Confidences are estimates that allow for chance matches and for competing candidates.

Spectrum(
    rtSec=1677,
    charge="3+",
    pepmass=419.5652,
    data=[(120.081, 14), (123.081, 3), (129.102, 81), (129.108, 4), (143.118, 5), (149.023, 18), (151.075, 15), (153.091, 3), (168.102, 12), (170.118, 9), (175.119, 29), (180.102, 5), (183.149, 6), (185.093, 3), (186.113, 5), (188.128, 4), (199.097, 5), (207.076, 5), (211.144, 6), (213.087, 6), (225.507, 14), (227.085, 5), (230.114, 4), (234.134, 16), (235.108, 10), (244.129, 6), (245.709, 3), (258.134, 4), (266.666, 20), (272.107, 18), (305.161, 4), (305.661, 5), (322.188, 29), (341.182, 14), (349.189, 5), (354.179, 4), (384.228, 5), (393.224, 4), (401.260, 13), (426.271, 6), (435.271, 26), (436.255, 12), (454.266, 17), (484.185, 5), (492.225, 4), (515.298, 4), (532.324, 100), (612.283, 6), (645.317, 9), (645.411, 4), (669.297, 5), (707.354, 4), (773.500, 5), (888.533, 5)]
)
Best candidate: C[+39.9949]KPDKLPLFR 0.75
Fragment matches: y4 (532.324), y1 (175.119), y2 (322.188), y3 (435.271), y4++ (266.666), b2 (272.107), internal PDKL (454.266), internal KPD (341.182), imm. F (120.081), y7-NH3++ (436.255), internal LP-CO (183.149), internal DK (244.129), b5 (612.283), internal PD (213.087), internal LP (211.144), b4 (484.185), y6 (773.500), y7 (888.533), y4-NH3 (515.298), b6-H2O (707.354), y2-NH3 (305.161), b6-H2O++ (354.179), y5 (645.411), internal PD-CO (185.093)

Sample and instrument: Sampled organism(s): Mus musculus. Conditions of this sample: strain: NIH3T3; material: cell lysate; extract: biotinylated 20(S)-hydroxycholesterol probe pulldown. Proteolytic enzyme: trypsin. Precursor fragmentation: HCD.